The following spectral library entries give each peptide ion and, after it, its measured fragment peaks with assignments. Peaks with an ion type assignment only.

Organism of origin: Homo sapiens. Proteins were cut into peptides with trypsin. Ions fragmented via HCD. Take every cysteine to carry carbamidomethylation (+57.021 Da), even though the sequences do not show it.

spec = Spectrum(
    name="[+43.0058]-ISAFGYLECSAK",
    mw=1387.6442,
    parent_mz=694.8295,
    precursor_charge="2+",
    mz_array=np.array([120.081,129.103,130.087,136.076,147.113,157.097,193.097,201.124,218.150,221.092,226.119,243.134,244.129,297.156,305.182,315.166,319.108,334.176,363.167,368.159,465.213,519.256,576.242,594.253,707.339,870.397,927.425,1074.493,1145.522]),
    intensity_array=np.array([53,100,3,17,9,39,2,3,7,2,78,5,27,52,13,25,3,5,5,7,29,5,7,22,20,12,35,14,3]),
    label=["immonium F","a1+","y1-NH3+","immonium Y","y1+","b1+","int GY-CO","y2-NH3+","y2+","int GY","b2-H2O+","int LE","b2+","b3-H2O+","y3+","b3+","int CSA","int GYL","int SAFG","int FGY","y4+","b5+","y5-H2O+","y5+","y6+","y7+","y8+","y9+","y10+"]
)
Estimated confidence: confident, 99%

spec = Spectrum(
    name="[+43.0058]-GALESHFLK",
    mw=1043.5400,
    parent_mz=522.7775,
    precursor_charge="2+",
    mz_array=np.array([84.081,86.097,101.035,102.055,110.072,120.081,129.102,130.086,144.077,147.113,157.134,172.072,185.128,189.087,215.139,217.081,243.134,257.161,260.197,285.157,372.164,407.265,437.245,472.762,501.209,513.773,514.266,544.326,631.356,760.398,785.356,873.482]),
    intensity_array=np.array([8,100,11,4,9,11,36,11,8,28,6,31,4,6,3,5,5,14,8,15,5,11,23,6,4,3,10,6,24,43,6,14]),
    label=["immonium K-NH3","immonium L/I","b1+","immonium E","immonium H","immonium F","y1-H2O+","y1-NH3+","a2+","y1+","int AL-CO","b2+","int AL","int ES-CO","int LE-CO","int ES","int LE","a3+","y2+","b3+","int SHF","y3+","y7++","y8++","int ESHF","precursor-H2O++","precursor-NH3++","y4+","y5+","y6+","b7+","y7+"]
)
Estimated confidence: confident, 99%

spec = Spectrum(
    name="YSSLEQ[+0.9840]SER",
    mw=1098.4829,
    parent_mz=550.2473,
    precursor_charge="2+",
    mz_array=np.array([136.075,158.092,173.128,175.118,183.112,201.123,217.081,223.107,233.091,243.133,251.102,304.160,312.154,320.123,330.163,338.132,374.166,381.682,391.192,416.195,425.199,433.206,502.225,520.234,631.266,649.277,762.360,831.380,849.392,918.413,936.424]),
    intensity_array=np.array([77,1,11,11,2,5,1,41,12,2,18,2,3,20,1,4,2,2,14,7,1,2,3,29,7,59,29,4,100,7,59]),
    label=["immonium Y","y1-NH3+","int SL-CO","y1+","int SL-H2O","int SL","int Q[+0.9840]S","a2+","b2-H2O+","int LE","b2+","y2+","int SLE-H2O","b3-H2O+","int SLE","b3+","y3-NH3+","y6++","y3+","y7-H2O++","y7++","b4-H2O+","y4-H2O+","y4+","y5-H2O+","y5+","y6+","y7-H2O+","y7+","y8-H2O+","y8+"]
)
Estimated confidence: confident, 99%

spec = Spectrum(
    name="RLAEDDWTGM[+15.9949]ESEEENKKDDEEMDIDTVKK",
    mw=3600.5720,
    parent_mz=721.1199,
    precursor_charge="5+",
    mz_array=np.array([129.102,130.086,147.112,159.091,275.207,341.227,352.219,470.273,475.322,585.298,590.349,700.323,703.429,717.523,717.715,717.920,718.117,718.320,761.348,761.680,804.362,818.457,872.376,886.403,906.057,1033.471,1078.529,1097.999,1141.511,1142.013,1206.028]),
    intensity_array=np.array([18,4,5,7,8,7,4,9,10,15,12,100,9,5,13,13,15,8,9,15,15,15,9,6,4,4,4,4,4,7,4]),
    label=["y1-H2O+","y1-NH3+","y1+","immonium W","y2+","b3+","y6++","b4+","y4+","b5+","y5+","b6+","y6+","precursor-H2O^5","precursor-NH3^5","precursor-NH3^5 13C","precursor-NH3^5 13C2","precursor-NH3^5 13C3","y19+++","y19+++ 13C","y20+++","y7+","y22+++","b7+","y23+++","y17++","y9+","y18++","y19++","y19++ 13C","y20++"]
)
Estimated confidence: fairly confident, 85%
Could also be: RLAEDDW[+15.9949]TGMESEEENKKDDEEMDIDTVKK [doubtful, 15%]